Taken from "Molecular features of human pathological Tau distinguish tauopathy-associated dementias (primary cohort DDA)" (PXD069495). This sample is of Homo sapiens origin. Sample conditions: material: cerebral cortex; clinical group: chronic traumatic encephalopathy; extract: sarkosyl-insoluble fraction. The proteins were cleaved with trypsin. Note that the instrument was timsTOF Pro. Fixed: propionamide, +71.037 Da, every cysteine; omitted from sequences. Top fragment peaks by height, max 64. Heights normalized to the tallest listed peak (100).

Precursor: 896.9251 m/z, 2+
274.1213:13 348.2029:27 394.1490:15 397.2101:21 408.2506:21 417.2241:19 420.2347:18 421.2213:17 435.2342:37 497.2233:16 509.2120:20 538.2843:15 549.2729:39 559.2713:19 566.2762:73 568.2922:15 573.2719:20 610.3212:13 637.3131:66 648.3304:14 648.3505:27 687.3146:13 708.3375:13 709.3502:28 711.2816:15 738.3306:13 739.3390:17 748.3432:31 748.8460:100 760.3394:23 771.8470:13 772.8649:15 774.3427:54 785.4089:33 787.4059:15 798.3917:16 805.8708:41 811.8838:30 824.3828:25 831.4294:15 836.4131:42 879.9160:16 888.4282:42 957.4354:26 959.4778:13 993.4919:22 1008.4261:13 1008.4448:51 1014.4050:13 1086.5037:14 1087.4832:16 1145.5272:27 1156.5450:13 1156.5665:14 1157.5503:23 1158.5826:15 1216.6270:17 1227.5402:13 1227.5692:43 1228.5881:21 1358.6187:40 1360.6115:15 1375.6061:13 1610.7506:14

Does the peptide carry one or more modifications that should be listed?
No reportable modification.

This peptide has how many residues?
Peptide length = 16 residues.

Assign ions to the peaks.
y3 (420.2347), y4 (549.2729), y5 (648.3304), y6 (785.4089), y8 (957.4354), y10 (1156.5450), y11 (1227.5692), y12 (1358.6187), y13(2+) (748.3432), b4 (435.2342), b5 (566.2762), b6 (637.3131), b7 (708.3375), b8 (836.4131), b10 (1008.4448), b11 (1145.5272), b11(2+) (573.2719), b13(2+) (687.3146), b14(2+) (774.3427), y13-18(2+) (739.3390), b4-18 (417.2241), a5 (538.2843), prec-17(2+) (888.4282), internal CV (274.1213), internal PLH (348.2029)

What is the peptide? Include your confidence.
SPLHMAAQGDHVECVK
Assignment confidence: 99%
Could also be: -

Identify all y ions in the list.
y3, y4, y5, y6, y8, y10, y11, y12 and y13.

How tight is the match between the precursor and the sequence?
The m/z should be 896.9271 in theory, so the error is -2.2 ppm.